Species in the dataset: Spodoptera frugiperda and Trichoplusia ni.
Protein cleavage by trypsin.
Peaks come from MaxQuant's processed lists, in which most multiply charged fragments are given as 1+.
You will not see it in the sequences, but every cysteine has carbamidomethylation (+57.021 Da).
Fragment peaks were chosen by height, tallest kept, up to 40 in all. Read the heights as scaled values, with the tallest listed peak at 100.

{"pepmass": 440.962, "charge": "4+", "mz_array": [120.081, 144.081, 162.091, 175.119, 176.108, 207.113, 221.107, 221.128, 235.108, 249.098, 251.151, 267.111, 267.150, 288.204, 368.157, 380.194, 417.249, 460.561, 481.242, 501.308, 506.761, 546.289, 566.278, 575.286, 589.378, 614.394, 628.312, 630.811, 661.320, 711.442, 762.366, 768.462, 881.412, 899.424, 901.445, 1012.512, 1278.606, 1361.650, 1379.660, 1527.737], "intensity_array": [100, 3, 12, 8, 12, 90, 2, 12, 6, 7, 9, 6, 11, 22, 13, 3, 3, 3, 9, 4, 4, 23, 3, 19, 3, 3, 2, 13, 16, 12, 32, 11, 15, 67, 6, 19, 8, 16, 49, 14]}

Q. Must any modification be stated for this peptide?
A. None to report.

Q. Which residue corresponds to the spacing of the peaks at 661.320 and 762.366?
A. The peaks are 101.046 apart, matching threonine (T) with residue mass 101.048.

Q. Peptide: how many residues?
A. Residue count: 14.

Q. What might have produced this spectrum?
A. SFFTEHLHTDEEIR
P(correct): 0.99

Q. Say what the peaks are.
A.
| m/z | ion |
|---|---|
| 120.081 | imm F |
| 207.113 | a(2) |
| 899.424 | y(7) |
| 1379.660 | y(11) |
| 762.366 | y(6) |
| 546.289 | y(4) |
| 288.204 | y(2) |
| 575.286 | y(9)^2 |
| 1012.512 | y(8) |
| 661.320 | y(5) |
| 1361.650 | y(11)-18 |
| 881.412 | y(7)-18 |
| 368.157 | int(TEH) |
| 630.811 | y(10)-18^2 |
| 251.151 | int(HL) |
| 481.242 | int(TEHL) |
| 1278.606 | y(10) |
| 175.119 | y(1) |
| 249.098 | int(EH-18) |
| 267.111 | int(EH) |
| 235.108 | b(2) |
| 506.761 | y(8)^2 |
| 380.194 | int(EHL) |
| 460.561 | y(11)^3 |
| 566.278 | y(9)-18^2 |
| 417.249 | y(3) |

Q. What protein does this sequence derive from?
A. Acireductone dioxygenase (LOC118276682, A0A9R0EQ17, Spodoptera frugiperda), residues 84 to 97; the same sequence is also encoded elsewhere (other genes: 2).

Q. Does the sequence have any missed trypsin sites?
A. Zero.

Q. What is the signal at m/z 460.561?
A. The identity of the m/z 460.561 peak is y(11)^3: the last 11 residues (TEHLHTDEEIR), charge 3+.